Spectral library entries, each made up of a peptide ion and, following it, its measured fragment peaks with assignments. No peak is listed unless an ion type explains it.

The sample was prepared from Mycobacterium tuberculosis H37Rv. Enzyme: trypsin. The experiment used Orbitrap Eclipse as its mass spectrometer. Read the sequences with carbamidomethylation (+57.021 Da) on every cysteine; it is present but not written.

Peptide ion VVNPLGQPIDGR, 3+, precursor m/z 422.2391
158.092: 160 y1-NH3
171.149: 332 a2
175.118: 669 y1
199.144: 239 b2
232.140: 759 y2
279.155: 253 y5++
313.186: 346 b3
347.168: 399 y3
410.239: 136 b4
460.252: 175 y4
557.304: 999 y5
742.387: 243 y7
Certainty: very high

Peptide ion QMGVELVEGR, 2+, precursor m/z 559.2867
175.119: 356 y1
232.113: 98 a2
232.141: 307 y2
242.096: 93 b2-H2O
361.184: 249 y3
399.173: 141 b4-NH3
460.252: 304 y4
550.284: 833 precursor-H2O++
573.337: 518 y5
684.367: 122 y6-H2O
702.380: 806 y6
801.446: 110 y7
858.469: 999 y8
989.508: 129 y9
Certainty: very high